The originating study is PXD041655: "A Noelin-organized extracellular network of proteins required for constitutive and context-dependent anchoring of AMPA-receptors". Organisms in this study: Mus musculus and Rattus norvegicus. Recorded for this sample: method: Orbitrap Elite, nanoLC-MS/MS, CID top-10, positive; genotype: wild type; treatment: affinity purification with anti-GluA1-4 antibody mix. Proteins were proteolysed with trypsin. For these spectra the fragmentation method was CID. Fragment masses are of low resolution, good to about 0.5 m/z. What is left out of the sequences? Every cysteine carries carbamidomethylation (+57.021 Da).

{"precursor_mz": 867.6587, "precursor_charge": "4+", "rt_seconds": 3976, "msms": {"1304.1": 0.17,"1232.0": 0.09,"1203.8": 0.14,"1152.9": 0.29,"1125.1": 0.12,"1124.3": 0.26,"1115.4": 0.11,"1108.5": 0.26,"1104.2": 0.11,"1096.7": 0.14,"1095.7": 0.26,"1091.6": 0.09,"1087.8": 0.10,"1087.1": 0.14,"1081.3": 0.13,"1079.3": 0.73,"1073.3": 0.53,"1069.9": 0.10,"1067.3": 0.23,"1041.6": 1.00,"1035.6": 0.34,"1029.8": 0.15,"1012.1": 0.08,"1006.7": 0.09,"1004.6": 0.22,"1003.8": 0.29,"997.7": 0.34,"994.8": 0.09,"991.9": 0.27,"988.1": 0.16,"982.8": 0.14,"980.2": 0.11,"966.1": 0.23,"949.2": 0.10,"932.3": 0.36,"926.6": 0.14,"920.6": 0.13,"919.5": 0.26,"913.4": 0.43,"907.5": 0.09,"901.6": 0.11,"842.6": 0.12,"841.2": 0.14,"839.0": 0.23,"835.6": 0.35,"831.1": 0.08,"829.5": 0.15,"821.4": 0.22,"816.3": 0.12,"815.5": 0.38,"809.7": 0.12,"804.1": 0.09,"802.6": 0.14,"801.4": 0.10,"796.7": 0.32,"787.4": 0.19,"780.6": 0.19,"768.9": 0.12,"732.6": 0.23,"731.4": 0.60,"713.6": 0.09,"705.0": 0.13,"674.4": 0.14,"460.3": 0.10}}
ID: KEAESCDCLQGFQLTHSLGGGTGS(+27.99)GMGTLLISK 20%; alternatively KEAESCDCLQGFQLTHS(+27.99)LGGGTGSGMGTLLISK 15%; alternatively (+27.99)-KEAESCDCLQGFQLTHSLGGGTGSGMGTLLISK 15%; alternatively KEAES(+27.99)CDCLQGFQLTHSLGGGTGSGMGTLLISK 10%
Fragment assignments, assuming the first: 460.3 [y4]; 674.4 [y6]; 731.4 [y7]; 919.5 [y9]; 1091.6 [y11]; 1095.7 [y22 2+]; 1124.3 [y23 2+]; 980.2 [b8]; 913.4 [b26 3+]; 932.3 [b27 3+]; 1079.3 [b31 3+]; 713.6 [b12 2+ or y7-H2O]; 901.6 [y19 2+ or y9-H2O]; 732.6 [y7 13C]; 920.6 [y9 13C]